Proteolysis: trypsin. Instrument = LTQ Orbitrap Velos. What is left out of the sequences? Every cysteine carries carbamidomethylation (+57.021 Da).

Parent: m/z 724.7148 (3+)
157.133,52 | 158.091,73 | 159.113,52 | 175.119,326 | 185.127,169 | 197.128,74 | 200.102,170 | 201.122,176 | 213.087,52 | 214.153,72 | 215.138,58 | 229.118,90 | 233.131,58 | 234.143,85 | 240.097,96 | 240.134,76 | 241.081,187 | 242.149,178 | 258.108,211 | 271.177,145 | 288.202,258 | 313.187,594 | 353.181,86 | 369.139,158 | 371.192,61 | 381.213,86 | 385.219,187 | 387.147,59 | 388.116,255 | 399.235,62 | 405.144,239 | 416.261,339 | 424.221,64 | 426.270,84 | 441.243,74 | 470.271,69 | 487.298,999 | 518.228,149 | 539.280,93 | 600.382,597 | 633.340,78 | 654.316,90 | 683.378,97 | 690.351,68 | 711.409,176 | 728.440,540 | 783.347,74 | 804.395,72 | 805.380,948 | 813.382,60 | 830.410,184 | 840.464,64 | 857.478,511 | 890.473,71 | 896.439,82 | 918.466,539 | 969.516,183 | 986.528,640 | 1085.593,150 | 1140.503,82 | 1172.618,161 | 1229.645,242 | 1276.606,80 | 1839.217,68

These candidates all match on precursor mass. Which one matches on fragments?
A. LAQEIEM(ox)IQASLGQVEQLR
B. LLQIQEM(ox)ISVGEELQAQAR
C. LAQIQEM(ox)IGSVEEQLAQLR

C fits best.

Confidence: very high
Annotation:
a2 157.133
y1-NH3 158.091
y1 175.119
b2 185.127
internal-AQ 200.102
internal-VE-CO 201.122
internal-QI-CO 214.153
internal-VE 229.118
internal-QE-H2O 240.097
internal-QI 242.149
internal-QE 258.108
y2-NH3 271.177
y2 288.202
b3 313.187
internal-IQE-H2O 353.181
internal-IQE 371.192
y3-NH3 399.235
internal-QEM(ox) 405.144
y3 416.261
b4 426.270
internal-AQIQ 441.243
y4-NH3 470.271
y4 487.298
internal-IQEM(ox) 518.228
y5 600.382
y6-NH3 711.409
y6 728.440
b7-NH3 813.382
b7 830.410
y7 857.478
y8 986.528
y9 1085.593
y10 1172.618
y11 1229.645